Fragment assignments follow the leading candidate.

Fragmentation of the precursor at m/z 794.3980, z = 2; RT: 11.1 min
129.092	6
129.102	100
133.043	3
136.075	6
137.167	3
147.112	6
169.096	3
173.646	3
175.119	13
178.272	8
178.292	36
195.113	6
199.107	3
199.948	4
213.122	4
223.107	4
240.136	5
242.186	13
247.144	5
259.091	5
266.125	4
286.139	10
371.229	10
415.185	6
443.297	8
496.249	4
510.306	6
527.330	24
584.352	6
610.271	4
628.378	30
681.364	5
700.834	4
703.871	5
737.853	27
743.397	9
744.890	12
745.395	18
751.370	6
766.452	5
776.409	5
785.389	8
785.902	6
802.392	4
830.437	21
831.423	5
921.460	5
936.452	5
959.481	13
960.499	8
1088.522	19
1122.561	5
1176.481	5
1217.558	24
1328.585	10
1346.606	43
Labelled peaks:
527.330 y5
628.378 y6
743.397 y7
830.437 y8
959.481 y9
1088.522 y10
1217.558 y11
1346.606 y12
737.853 y13 2+
242.186 b2
371.229 b3
510.306 y5-NH3
1328.585 y12-H2O
785.389 precursor-H2O 2+
199.107 internal TP
259.091 internal EE
Hits:
#1 IKEEEESDTPGVRV (0.99)
Molecular formula: C66H110N18O27
Precursor mass error: +1.7 ppm
Explained intensity: 42%
Cleavages seen: 9 of 13
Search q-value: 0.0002
From protein: RNA exonuclease 5 (Rexo5, A0A1Z1GHX5)
Species: Mus musculus

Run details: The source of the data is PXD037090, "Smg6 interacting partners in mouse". Taxon: Mus musculus. Conditions of this sample: material: chromatoid body from testis; genotype: Smg6 germ-cell conditional knockout (Ngn3-Cre); extract: DDX4 immunoprecipitation (chromatoid body isolation). Digest: trypsin. Peptides were fragmented with HCD and the spectra were recorded on LTQ Orbitrap Elite.